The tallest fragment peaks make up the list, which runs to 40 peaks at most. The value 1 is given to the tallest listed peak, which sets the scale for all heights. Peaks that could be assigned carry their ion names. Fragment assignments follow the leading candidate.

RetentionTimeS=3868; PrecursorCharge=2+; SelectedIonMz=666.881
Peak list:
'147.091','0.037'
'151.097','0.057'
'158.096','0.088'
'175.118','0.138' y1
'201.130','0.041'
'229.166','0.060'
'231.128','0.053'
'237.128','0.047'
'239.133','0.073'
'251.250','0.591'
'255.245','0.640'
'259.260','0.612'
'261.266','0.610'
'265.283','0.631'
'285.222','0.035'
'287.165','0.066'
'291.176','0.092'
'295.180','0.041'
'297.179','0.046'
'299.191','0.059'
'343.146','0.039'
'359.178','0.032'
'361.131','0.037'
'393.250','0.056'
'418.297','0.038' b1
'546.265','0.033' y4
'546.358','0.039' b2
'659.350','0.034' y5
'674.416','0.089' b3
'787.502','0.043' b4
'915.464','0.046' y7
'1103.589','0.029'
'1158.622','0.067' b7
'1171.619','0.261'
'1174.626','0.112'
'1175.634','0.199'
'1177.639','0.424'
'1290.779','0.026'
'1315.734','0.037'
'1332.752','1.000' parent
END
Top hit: (tmtpro)-IQQLQNER (90%)
Modified residues: a TMTpro tag on the N-terminus
Monoisotopic mass: 1331.7482 Da
Matched intensity: 23%
Bonds covered: 5 of 7
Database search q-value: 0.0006
Protein match: Required for excision 1-B domain containing (Rex1bd, G3H492)
Location: 36-43
Protein's organism: Cricetulus griseus
Observed mass: 1331.747 Da
Order taken from the database: Q5-E7

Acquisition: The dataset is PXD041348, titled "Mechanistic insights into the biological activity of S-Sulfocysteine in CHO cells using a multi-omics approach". The material is from Cricetulus griseus. Conditions of this sample: run type: fraction series; strain: CHO-K1 GS; material: cells; extract: tryptic peptides, high pH reversed-phase fraction; fraction: fraction 2. Digestion of the proteins employed trypsin. These spectra were measured on timsTOF Pro.